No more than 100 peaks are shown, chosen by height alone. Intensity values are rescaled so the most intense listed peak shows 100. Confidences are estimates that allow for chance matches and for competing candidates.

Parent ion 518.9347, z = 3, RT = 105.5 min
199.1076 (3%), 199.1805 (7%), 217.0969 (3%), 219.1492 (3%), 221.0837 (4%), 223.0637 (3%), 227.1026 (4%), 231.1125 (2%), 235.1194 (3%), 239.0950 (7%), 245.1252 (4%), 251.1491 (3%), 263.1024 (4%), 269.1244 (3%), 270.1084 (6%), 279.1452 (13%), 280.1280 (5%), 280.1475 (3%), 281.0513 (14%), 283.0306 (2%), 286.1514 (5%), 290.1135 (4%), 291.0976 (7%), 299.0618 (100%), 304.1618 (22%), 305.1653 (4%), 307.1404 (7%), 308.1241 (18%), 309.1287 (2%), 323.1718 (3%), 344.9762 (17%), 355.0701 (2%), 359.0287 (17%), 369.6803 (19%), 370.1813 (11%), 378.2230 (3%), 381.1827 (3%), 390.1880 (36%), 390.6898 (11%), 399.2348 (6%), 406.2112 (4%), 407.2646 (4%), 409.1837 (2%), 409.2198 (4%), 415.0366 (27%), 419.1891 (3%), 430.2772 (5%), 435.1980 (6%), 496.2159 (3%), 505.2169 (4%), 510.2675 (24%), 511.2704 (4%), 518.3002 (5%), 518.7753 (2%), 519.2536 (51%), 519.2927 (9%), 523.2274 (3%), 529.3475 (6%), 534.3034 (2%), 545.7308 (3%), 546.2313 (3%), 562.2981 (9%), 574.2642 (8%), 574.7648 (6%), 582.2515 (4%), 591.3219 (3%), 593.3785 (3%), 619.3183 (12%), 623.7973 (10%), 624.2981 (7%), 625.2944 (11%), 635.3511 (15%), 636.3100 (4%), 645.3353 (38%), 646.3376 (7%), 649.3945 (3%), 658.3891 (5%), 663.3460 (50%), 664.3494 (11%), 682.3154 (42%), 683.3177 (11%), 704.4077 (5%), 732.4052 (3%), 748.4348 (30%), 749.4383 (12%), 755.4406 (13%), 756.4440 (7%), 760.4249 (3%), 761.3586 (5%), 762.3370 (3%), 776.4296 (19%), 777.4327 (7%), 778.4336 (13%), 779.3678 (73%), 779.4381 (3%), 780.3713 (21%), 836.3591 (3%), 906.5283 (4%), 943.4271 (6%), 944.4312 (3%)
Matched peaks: [(409.2198, "y3 +FSR"), (510.2675, "y4 +T"), (625.2944, "y5 +D"), (682.3154, "y6 +G"), (779.3678, "y7 +P"), (390.1880, "y7²⁺"), (286.1514, "b2 +RE"), (399.2348, "b3 +L"), (562.2981, "b4 +Y"), (663.3460, "b5 +T"), (776.4296, "b6 +I"), (245.1252, "y2-NH3"), (761.3586, "y7-H2O"), (762.3370, "y7-NH3"), (381.1827, "y7-H2O²⁺"), (269.1244, "b2-NH3"), (645.3353, "b5-H2O"), (323.1718, "b5-H2O²⁺"), (534.3034, "a4"), (635.3511, "a5"), (748.4348, "a6"), (270.1084, "internal PGD"), (390.6898, "y7²⁺+i"), (511.2704, "y4+i"), (646.3376, "b5-H2O+i"), (664.3494, "b5+i"), (683.3177, "y6+i"), (749.4383, "a6+i"), (777.4327, "b6+i"), (780.3713, "y7+i")]
Proposed sequence: RELYTIPGDTFSR
Est. probability: 99%
Competing matches: none found
Elemental formula: C69H107N19O22 | Precursor error: -1.0 ppm | Explained intensity: 45% | Cleavages seen: 9 of 12 | Residues the ladder does not order: R1-E2, F11-R13
Likely also present: EAAHNLYPEVAALR [z=3] - b4 409.1837, y4 430.2772, b5 523.2274, y5 529.3475, b6 636.3100, y6 658.3891, y7 755.4406

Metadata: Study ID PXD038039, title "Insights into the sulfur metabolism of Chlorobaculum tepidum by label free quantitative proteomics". Sample species: Chlorobaculum tepidum TLS. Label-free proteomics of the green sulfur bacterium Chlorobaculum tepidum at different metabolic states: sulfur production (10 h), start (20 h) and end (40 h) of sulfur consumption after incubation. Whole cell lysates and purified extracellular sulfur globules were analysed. The sample: material: whole cell lysate; time: 40 hours post incubation. Peptides were generated by digestion with trypsin. MS2 fragmentation method: HCD.